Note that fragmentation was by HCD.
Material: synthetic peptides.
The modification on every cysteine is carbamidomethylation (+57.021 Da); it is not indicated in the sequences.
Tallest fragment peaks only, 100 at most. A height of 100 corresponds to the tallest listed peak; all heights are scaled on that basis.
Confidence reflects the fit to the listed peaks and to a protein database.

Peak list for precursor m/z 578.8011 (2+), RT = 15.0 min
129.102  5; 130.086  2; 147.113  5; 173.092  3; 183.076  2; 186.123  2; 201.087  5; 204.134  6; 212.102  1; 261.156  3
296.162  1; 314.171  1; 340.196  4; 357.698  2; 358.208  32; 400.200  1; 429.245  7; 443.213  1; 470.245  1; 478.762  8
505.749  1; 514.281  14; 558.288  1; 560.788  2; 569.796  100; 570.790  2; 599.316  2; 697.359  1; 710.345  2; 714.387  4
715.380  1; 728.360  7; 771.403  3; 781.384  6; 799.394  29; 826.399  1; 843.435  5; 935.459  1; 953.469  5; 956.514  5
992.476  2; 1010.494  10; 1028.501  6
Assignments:
ion	m/z
y1 +K	147.11
y2 +G	204.13
y3 +G	261.16
y4 +P	358.21
y5 +A	429.25
y6 +E	558.29
y7 +R	714.39
y7^2+	357.70
y8 +E	843.44
y9 +L	956.51
y9^2+	478.76
y10^2+ +A	514.28
b2 +EA	201.09
b3 +L	314.17
b4 +E	443.21
b5 +R	599.32
b6 +E	728.36
b7 +A	799.39
b7^2+	400.20
b9 +PG	953.47
b10 +G	1010.49
b10^2+	505.75
y1-18	129.10
y1-17	130.09
y2-18	186.12
y4-18	340.20
y7-17	697.36
y8-17	826.40
y9-17^2+	470.25
b2-18	183.08
b3-18	296.16
b6-18	710.35
b7-18	781.38
b9-18	935.46
b10-18	992.48
a2	173.09
a7	771.40
parent-18^2+	569.80
internal PGG	212.10
Candidates: {"EALEREAPGGK": 0.99}
PTMs: none; Molecular formula: C48H81N15O18; Calculated monoisotopic mass: 1155.5884 Da; Precursor mass error: -0.7 ppm